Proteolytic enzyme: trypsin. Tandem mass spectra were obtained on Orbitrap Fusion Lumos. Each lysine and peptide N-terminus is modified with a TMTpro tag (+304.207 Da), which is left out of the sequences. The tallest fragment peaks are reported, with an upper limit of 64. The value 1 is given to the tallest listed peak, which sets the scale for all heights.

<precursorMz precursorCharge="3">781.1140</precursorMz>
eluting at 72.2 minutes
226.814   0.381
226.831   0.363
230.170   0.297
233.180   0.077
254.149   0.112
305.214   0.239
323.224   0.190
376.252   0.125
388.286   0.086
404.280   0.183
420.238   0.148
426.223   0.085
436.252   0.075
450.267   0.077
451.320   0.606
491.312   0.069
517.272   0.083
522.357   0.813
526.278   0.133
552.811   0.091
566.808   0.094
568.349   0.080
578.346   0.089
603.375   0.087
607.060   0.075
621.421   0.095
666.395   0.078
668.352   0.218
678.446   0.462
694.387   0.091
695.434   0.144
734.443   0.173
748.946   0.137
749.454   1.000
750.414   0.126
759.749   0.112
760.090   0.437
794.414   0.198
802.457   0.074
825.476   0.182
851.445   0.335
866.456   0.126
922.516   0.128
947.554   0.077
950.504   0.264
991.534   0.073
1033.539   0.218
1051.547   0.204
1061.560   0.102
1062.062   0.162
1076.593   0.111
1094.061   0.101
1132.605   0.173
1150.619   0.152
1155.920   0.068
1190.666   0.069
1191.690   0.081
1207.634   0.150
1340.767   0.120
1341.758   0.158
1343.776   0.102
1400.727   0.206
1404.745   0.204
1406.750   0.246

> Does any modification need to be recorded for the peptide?
Yes, this peptide carries oxidation on M14.

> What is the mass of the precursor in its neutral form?
It is 2340.320 Da, since (m/z − 1.00728) × 3 gives that value.

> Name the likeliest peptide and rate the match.
VSSSEGVTVGPVLM[Oxidation]GVAK
Estimated confidence: secure

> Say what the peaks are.
254.149 = int. VGP; 305.214 = cleaved tag; 404.280 = b1; 451.320 = y1; 491.312 = b2; 522.357 = y2; 578.346 = b3; 621.421 = y3; 678.446 = y4; 794.414 = b5; 825.476 = y5; 851.445 = b6; 922.516 = a7; 950.504 = b7; 1033.539 = b8-18; 1051.547 = b8; 1132.605 = b9-18; 1150.619 = b9; 1191.690 = y9; 1207.634 = b10

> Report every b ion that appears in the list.
b1, b2, b3, b5, b6, b7, b8, b9 and b10.

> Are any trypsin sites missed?
Count: 0.

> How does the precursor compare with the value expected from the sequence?
Calculated m/z: 781.1146; error: -0.8 ppm.

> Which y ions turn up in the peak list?
y1, y2, y3, y4, y5 and y9.